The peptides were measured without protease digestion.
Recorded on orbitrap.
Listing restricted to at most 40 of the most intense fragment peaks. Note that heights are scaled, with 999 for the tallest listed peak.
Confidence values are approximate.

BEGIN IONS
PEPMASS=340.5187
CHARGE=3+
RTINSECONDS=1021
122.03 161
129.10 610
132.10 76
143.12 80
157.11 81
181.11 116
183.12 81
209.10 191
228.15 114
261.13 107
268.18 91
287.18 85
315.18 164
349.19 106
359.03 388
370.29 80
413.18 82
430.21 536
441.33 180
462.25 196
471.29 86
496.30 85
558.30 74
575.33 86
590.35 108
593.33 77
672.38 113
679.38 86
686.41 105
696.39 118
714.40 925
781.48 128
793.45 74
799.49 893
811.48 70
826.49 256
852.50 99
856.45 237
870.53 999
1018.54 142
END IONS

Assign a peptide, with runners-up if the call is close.
RASDKRIAC
Estimated confidence: secure, 99%

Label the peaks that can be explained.
122.03 = y1, 228.15 = b2, 287.18 = a3, 315.18 = b3, 349.19 = b6-NH3^2, 413.18 = b4-NH3, 430.21 = b4, 462.25 = y4, 558.30 = b5, 590.35 = y5, 686.41 = a6, 696.39 = b6-H2O, 714.40 = b6

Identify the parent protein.
Histone deacetylase 2 (HDAC2, Q92769), residues 409 to 417.

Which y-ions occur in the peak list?
y1, y4 and y5.

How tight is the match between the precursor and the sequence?
m/z (calc) = 340.5187; error = +0.1 ppm.